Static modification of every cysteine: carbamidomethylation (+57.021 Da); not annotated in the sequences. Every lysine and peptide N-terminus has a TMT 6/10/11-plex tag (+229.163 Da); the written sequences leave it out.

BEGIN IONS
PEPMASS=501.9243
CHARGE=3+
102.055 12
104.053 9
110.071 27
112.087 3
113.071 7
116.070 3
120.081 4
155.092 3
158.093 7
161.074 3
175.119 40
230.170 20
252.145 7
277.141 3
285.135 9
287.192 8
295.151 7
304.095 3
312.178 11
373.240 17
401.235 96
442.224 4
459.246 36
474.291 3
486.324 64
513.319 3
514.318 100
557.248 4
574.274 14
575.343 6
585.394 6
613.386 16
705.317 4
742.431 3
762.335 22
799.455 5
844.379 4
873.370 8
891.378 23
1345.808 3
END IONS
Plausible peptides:
- GNLVEGMDFHR: 0.99
Modified residues: only the fixed ones | Theoretical neutral mass: 1502.7503 Da | Mass error: +0.5 ppm
Fragment matches: 102.055 (Imm-E), 104.053 (Imm-M), 110.071 (Imm-H), 112.087 (Imm-R-NH3), 120.081 (Imm-F), 158.093 (y1-NH3), 175.119 (y1), 230.170 (tag ion), 285.135 (int FH), 287.192 (b1), 295.151 (y2-NH3), 304.095 (int GMD), 312.178 (y2), 373.240 (a2), 401.235 (b2), 442.224 (y3-NH3), 459.246 (y3), 486.324 (a3), 514.318 (b3), 557.248 (y4-NH3), 574.274 (y4), 585.394 (a4), 613.386 (b4), 705.317 (y5), 742.431 (b5), 762.335 (y6), 799.455 (b6), 873.370 (y7-H2O), 891.378 (y7)

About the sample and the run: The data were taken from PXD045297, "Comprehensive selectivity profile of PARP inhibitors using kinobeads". Taxonomy: Homo sapiens. Recorded for this sample: material: lysate mix of HEK293, K-562, HepG2 cells and placenta; method: kinobeads pull-down, TMT labelled. Proteolysis was carried out with trypsin.